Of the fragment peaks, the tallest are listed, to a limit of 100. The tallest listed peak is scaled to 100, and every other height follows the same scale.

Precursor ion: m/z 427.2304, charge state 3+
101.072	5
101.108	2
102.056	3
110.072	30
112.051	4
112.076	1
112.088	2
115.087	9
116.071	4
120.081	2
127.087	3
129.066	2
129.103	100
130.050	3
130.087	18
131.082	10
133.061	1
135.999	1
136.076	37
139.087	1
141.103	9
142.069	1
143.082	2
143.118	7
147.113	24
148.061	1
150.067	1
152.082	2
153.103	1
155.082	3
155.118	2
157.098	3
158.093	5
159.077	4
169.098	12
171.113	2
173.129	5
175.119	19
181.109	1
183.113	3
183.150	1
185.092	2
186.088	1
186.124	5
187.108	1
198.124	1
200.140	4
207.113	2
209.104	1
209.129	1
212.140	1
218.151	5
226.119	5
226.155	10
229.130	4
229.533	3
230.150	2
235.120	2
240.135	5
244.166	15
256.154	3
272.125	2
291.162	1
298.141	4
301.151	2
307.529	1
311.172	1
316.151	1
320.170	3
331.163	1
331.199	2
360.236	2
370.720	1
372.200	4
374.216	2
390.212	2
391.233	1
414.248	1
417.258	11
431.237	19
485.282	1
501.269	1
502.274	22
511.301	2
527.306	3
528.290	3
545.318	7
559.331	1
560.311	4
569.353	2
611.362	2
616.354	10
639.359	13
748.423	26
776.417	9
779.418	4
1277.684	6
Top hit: GKDSLYAQGK[+57.0215]R
Confidence in the match: highly likely
Modified residues: carbamidomethylation on K10
Explained intensity: 23%
Backbone bonds with an ion: 8 of 10
Ion assignments:
136.076 → imm Y
175.119 → y1
169.098 → b2-NH3
417.258 → y3
616.354 → y5
545.318 → y4
158.093 → y1-NH3
186.124 → b2
101.072 → imm Q
779.418 → y6
298.141 → internal DSL-H2O
528.290 → y4-NH3
527.306 → y4-H2O
390.212 → y6++
301.151 → b3
360.236 → y2
112.088 → imm R-NH3
101.108 → imm K
501.269 → b5
331.163 → internal KDS
316.151 → internal DSL

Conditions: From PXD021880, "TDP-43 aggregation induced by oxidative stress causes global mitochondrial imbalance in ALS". The sample derives from Mus musculus. Protein cleavage by trypsin. Spectra were acquired on Q Exactive HF. Where isotope peaks gave a fragment's charge, it was converted to its singly charged m/z.